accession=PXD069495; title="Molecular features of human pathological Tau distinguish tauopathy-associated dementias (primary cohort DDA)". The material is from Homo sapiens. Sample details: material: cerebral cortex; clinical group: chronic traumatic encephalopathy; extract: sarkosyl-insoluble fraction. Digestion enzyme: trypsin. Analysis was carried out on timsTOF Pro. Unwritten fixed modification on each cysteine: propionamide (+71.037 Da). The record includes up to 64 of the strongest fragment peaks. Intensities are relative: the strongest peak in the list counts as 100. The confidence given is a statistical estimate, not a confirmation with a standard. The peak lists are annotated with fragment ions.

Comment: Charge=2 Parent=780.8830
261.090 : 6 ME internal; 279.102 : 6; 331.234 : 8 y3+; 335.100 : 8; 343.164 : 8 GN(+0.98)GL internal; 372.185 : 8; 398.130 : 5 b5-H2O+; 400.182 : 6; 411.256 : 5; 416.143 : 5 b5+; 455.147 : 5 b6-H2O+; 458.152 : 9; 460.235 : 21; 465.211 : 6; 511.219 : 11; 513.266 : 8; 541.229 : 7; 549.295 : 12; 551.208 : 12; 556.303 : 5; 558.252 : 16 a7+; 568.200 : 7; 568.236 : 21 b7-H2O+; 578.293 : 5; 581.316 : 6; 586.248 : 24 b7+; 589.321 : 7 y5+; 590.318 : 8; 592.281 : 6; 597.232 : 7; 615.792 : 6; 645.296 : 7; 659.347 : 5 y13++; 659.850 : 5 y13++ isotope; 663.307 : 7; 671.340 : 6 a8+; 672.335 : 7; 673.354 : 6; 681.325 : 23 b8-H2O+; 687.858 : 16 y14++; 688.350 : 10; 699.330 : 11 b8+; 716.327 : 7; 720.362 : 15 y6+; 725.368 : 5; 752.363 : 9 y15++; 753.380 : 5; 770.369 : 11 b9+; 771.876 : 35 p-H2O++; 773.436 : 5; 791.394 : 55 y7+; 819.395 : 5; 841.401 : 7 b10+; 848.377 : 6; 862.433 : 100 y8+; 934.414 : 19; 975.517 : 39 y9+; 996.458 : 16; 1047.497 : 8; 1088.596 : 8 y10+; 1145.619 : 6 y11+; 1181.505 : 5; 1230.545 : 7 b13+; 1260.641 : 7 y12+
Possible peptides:
#1 GEGGN(+0.98)GLLAAMEEAIK, almost certain
Formula: C65H109N17O25S
Cleavages seen: 12 of 15
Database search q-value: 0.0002
From protein: Ryanodine receptor 2 (RYR2, Q92736)
Taxon: Homo sapiens
Order taken from the database: A14-K16